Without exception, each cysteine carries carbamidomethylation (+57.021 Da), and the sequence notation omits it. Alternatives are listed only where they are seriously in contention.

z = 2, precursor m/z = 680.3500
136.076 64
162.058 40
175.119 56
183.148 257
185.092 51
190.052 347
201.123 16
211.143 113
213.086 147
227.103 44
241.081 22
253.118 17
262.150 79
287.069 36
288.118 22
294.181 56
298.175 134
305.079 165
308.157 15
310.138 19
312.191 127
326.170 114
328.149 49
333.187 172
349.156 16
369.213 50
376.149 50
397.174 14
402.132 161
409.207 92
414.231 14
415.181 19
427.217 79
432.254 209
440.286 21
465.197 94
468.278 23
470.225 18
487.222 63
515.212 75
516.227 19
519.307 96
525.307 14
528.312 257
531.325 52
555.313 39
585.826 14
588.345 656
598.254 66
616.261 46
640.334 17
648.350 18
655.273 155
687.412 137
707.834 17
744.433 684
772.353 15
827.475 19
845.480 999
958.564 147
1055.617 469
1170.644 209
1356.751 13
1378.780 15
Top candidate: (ac)-M(ox)DPITGVGVVASR
Posterior probability: 0.99
Other possibilities: none close
Elemental formula: C57H98N16O20S | From protein: Multivesicular body subunit 12B (MVB12B, Q9H7P6) | Residues the ladder does not order: none
Interpreted peaks:
162.058 → a1
175.119 → y1
183.148 → internal PI-28
185.092 → internal DP-28
190.052 → b1
211.143 → internal PI
213.086 → internal DP
241.081 → b2-64
262.150 → y2
287.069 → b2-18
294.181 → internal PIT-18
305.079 → b2
312.191 → internal PIT
326.170 → internal DPI
333.187 → y3
369.213 → internal PITG
402.132 → b3
427.217 → internal DPIT
432.254 → y4
468.278 → internal PITGV
487.222 → a4
515.212 → b4
519.307 → y11-18^2+
528.312 → y11^2+
531.325 → y5
585.826 → y12^2+
588.345 → y6
598.254 → b5-18
616.261 → b5
648.350 → p-64^2+
655.273 → b6-18
687.412 → y7
744.433 → y8
772.353 → b7
827.475 → y9-18
845.480 → y9
958.564 → y10
1055.617 → y11
1170.644 → y12

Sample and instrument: The sample comes from Homo sapiens. Method used for fragmentation: HCD.